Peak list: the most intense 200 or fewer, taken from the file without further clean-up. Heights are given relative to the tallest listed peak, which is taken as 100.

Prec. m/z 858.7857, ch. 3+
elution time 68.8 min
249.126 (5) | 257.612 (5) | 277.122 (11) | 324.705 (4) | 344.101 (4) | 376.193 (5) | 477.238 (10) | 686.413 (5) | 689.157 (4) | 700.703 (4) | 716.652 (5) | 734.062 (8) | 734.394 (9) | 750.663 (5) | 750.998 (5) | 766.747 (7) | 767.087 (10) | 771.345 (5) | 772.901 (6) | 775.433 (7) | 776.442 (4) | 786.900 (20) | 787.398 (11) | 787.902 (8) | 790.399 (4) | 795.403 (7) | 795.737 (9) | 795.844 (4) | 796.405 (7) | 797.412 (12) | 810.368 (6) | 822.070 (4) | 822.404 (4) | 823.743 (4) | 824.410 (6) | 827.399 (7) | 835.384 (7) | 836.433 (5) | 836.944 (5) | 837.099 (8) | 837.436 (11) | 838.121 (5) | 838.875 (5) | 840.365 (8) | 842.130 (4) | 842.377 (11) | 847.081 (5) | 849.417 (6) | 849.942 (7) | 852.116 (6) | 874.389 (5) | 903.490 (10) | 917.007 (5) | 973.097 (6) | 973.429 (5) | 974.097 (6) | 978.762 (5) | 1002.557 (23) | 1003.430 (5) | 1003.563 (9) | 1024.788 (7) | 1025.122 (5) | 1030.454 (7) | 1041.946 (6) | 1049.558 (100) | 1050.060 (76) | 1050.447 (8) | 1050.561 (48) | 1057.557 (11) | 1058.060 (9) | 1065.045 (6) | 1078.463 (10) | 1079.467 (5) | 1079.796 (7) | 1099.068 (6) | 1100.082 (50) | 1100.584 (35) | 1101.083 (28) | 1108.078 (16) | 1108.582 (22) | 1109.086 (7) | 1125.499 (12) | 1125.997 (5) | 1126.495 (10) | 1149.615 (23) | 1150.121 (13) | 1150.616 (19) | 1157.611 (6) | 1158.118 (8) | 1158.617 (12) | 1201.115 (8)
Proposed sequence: M[Dioxidation]IVTPQSNRPVM[Oxidation]GIVQDTLTAVR
Match probability: 35%
Not ruled out: none close
Measured neutral mass: 2573.335 Da
Matched peaks:
249.13: a2
277.12: b2
376.19: b3
477.24: b4
766.75: y21+++
767.09: y21+++ M+1
775.43: y7
776.44: y7 M+1
786.90: b14++
787.40: b14++ M+1
787.90: b14++ M+2
836.43: b15++
903.49: y8
1002.56: y9
1003.56: y9 M+1
1049.56: y19++
1050.06: y19++ M+1
1050.56: y19++ M+2
1065.05: b19++
1100.08: y20++
1100.58: y20++ M+1
1101.08: y20++ M+2
1149.62: y21++
1150.12: y21++ M+1
1150.62: y21++ M+2

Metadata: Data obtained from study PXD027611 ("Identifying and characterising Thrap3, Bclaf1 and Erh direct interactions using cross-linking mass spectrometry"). The sample derives from Mus musculus. The sample: strain: mouse embryonic stem cells; material: nuclear extract; treatment: DSSO cross-linking; extract: anti-ARID1A immunoprecipitation, high-pH reversed-phase fractionated. Enzyme used for proteolysis: trypsin. Instrument = Orbitrap Fusion Lumos; fragmentation = CID.